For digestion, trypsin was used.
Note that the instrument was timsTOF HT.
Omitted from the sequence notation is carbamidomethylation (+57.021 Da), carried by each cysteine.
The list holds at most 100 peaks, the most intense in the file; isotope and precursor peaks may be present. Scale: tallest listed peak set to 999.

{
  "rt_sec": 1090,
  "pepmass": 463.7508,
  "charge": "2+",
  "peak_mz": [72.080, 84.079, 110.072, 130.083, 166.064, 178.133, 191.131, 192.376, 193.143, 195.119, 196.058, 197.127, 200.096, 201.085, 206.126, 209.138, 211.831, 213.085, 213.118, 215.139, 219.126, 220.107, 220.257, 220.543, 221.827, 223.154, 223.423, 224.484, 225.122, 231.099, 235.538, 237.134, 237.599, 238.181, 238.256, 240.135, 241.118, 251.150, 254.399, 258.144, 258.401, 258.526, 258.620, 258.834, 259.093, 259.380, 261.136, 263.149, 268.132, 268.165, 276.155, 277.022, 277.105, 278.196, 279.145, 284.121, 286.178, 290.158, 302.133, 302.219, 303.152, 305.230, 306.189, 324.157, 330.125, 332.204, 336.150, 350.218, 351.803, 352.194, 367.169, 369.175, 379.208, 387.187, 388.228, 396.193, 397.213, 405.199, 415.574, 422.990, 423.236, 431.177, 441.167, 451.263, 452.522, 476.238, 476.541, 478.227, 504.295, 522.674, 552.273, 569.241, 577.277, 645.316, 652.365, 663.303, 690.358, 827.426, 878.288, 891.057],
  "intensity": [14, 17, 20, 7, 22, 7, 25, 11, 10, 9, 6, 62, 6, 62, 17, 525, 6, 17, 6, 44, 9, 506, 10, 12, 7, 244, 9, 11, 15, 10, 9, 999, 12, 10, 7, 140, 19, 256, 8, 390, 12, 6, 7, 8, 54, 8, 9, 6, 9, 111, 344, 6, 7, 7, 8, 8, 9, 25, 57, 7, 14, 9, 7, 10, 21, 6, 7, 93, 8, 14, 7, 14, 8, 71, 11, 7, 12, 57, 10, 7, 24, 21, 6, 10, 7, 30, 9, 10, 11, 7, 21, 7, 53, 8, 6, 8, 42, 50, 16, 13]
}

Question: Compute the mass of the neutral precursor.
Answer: In daltons, 925.487, from (m/z − 1.00728) × 2.

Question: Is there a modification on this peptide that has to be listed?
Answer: No, nothing to report.

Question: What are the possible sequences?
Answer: VHLTAEEK
Posterior probability: 99%
Other candidates: none

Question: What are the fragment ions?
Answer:
Imm-V	72.08
Imm-H	110.07
int(LT-H2O)	197.13
int(AE)	201.09
a2	209.14
int(LT)	215.14
b2-H2O	219.13
int(HL-CO)	223.15
int(EE-CO)	231.10
b2	237.13
int(HL)	251.15
y2-H2O	258.14
int(EE)	259.09
int(LTA-H2O)	268.17
y2	276.16
int(LTA)	286.18
int(TAE)	302.13
b3-H2O	332.20
b3	350.22
int(HLT)	352.19
y3-H2O	387.19
y3	405.20
int(HLTA)	423.24
int(TAEE)	431.18
b4	451.26
y4	476.24
b5-H2O	504.30
y5	577.28
y6	690.36
y7	827.43

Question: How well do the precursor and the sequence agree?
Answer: Calc. m/z 463.7507, error +0.2 ppm.

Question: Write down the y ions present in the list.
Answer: y2, y3, y4, y5, y6 and y7.